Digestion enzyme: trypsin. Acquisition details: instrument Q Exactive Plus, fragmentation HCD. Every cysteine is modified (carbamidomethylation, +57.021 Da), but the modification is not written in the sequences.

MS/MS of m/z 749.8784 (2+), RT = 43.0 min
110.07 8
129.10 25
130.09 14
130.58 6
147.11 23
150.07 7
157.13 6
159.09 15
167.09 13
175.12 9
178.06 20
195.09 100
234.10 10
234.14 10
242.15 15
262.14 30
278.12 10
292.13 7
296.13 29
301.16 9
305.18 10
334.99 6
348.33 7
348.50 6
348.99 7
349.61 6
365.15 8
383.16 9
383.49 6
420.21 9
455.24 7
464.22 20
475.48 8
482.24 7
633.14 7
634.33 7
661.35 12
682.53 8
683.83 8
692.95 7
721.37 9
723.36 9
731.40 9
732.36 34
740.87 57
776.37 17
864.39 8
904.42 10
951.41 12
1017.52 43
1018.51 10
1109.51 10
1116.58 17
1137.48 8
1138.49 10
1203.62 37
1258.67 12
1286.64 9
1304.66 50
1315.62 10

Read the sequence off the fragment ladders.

A precursor at m/z 749.8784 with charge 2+ means a neutral mass of 1497.742 Da.

y series, read from the C-terminus, beginning at water plus a proton (19.018):
y1 147.11: +128.09 = K
y2 234.14: +87.03 = S
y3 305.18: +71.04 = A
y4 420.21: +115.03 = D
y6 661.35: +241.14 = a gap that could be L/I + Q
y7 776.37: +115.02 = D
y8 904.42: +128.05 = Q
y9 1017.52: +113.10 = L/I
y10 1116.58: +99.06 = V
y11 1203.62: +87.04 = S
y12 1304.66: +101.04 = T
MH+ minus the last y ion: 194.09 = a gap that could be G + H, or P + P

b ions, from the N-terminus, starting at a proton (1.007):
b2 195.09: +194.08 = a gap that could be G + H
b3 296.13: +101.04 = T
b4 383.16: +87.03 = S
b5 482.24: +99.08 = V

Reading, N- to C-terminus: (194.08 Da)TSVLQD(241.14 Da)DASK (unresolved stretches are given as masses). Leu and Ile weigh the same, so both are written L.

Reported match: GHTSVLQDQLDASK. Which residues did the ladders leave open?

- GH: calculated 194.080, observed 194.08
- QL: calculated 241.143, observed 241.14
Peptide mass: 1497.742 Da (calculated).

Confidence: very high
Fragment annotation:
* 195.09 = b2
* 740.87 = prec-H2O++
* 1304.66 = y12
* 1017.52 = y9
* 1203.62 = y11
* 296.13 = b3
* 129.10 = y1-H2O
* 147.11 = y1
* 464.22 = b5-H2O
* 1116.58 = y10
* 776.37 = y7
* 242.15 = int(LQ)
* 130.09 = y1-NH3
* 167.09 = a2
* 661.35 = y6
* 278.12 = b3-H2O
* 234.14 = y2
* 904.42 = y8
* 305.18 = y3
* 383.16 = b4
* 420.21 = y4
* 721.37 = y13++
* 1286.64 = y12-H2O
* 110.07 = H immonium
* 365.15 = b4-H2O
* 482.24 = b5